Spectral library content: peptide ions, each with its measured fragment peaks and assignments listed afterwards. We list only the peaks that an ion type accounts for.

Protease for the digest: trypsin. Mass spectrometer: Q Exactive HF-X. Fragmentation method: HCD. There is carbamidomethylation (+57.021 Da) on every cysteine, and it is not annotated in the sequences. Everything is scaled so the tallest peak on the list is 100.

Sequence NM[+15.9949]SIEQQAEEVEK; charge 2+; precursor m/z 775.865
101.073/9 imm Q
129.104/12 y1-H2O
130.088/7 y1-NH3
147.115/20 y1
198.090/14 b2-CH4SO
200.106/6 internal QA
201.126/5 internal SI
235.078/3 internal M[+15.9949]S
245.061/11 b2-NH3
258.148/11 y2-H2O
262.089/100 b2
276.158/21 y2
285.123/8 b3-CH4SO
331.111/36 b3-H2O
332.098/5 b3-NH3
348.162/5 internal M[+15.9949]SI
349.122/25 b3
375.229/14 y3
434.212/9 a4
444.197/29 b4-H2O
462.204/7 b4
486.265/4 y4-H2O
499.259/9 internal IEQQ
504.272/17 y4
591.252/9 b5
633.319/17 y5
704.353/27 y6
718.840/4 y12^2
743.862/4 precursor-CH4SO^2
815.384/7 y7-NH3
832.417/21 y7
847.370/4 b7
942.464/4 y8-H2O
943.448/14 y8-NH3
960.476/26 y8
1071.513/11 y9-H2O
1089.521/70 y9
1202.607/25 y10
1272.624/4 y11-NH3
1289.639/55 y11
How sure: confident, 99%

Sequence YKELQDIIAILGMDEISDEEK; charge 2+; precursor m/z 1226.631
129.104/44 y1-H2O
136.078/16 imm Y
147.115/15 y1
201.126/39 internal IS
229.122/71 internal DI
258.151/9 y2-H2O
276.160/15 y2
292.170/27 b2
342.207/41 internal DII
387.192/11 y3-H2O
405.204/19 y3
421.208/25 b3
486.230/9 internal ELQD
520.231/10 y4
534.299/20 b4
607.262/46 y5
662.358/18 b5
720.353/19 y6
760.360/13 b6-NH3
777.385/45 b6
802.423/16 b14^2
849.397/19 y7
862.480/9 a7
872.455/13 b7-H2O
873.441/10 b7-NH3
890.476/56 b7
964.421/14 y8
975.569/12 a8
985.545/9 b8-H2O
1003.560/53 b8
1074.588/33 b9
1095.468/15 y9
1152.483/100 y10
1187.682/57 b10
1217.629/12 precursor-H2O^2
1218.134/21 precursor-NH3^2
1265.575/91 y11
1300.765/44 b11
1378.672/35 y12
1449.697/77 y13
1562.790/46 y14
1675.866/11 y15
1676.858/14 y15 iso1
1790.890/18 y16
How sure: confident, 99%